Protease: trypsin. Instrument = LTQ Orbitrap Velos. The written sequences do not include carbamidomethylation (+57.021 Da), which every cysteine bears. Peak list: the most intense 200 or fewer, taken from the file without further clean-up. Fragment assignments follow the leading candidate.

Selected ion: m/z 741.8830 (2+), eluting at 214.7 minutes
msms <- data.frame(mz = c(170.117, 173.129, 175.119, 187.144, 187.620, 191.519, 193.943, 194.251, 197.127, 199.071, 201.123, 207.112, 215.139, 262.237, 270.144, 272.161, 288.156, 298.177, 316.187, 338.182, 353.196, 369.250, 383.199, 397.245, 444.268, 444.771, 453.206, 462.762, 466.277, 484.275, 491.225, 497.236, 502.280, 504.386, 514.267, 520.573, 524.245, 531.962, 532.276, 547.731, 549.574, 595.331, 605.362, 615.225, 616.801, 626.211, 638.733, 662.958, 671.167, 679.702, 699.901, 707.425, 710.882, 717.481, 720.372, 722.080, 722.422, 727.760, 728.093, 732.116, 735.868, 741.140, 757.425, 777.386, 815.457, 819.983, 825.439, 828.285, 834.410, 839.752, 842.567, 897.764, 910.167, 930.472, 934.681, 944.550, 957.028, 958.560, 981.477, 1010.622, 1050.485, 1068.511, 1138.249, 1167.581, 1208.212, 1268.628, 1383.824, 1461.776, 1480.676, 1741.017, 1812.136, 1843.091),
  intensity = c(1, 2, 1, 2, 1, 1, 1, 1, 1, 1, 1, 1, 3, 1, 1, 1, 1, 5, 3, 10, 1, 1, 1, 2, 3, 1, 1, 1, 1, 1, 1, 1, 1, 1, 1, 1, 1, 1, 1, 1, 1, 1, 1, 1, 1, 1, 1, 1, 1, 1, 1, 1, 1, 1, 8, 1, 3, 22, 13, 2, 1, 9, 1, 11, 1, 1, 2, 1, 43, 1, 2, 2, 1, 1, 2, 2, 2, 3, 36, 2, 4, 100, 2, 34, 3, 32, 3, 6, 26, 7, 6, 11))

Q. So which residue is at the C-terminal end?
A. R = arginine.

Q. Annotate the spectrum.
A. y1 (175.119), y2 (338.182), y3 (453.206), y4 (524.245), y6 (720.372), y7 (777.386), y8 (834.410), y9 (981.477), y10 (1068.511), y11 (1167.581), y12 (1268.628), b2 (215.139), b3 (316.187), b2-18 (197.127), b3-18 (298.177), b4-18 (397.245), b5-18 (484.275), a2 (187.144), internal TV-28 (173.129), internal TV (201.123), internal TVS-18 (270.144), internal TVS (288.156)

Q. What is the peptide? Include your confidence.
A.
1) TLTVSFGGPVADYR	99%

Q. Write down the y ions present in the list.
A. y1, y2, y3, y4, y6, y7, y8, y9, y10, y11 and y12.

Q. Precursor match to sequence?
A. A theoretical m/z of 741.8830 puts the error at 0.0 ppm.

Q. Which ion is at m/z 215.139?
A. Assignment for m/z 215.139: b2, i.e. the first 2 residues (TL), charge 1+.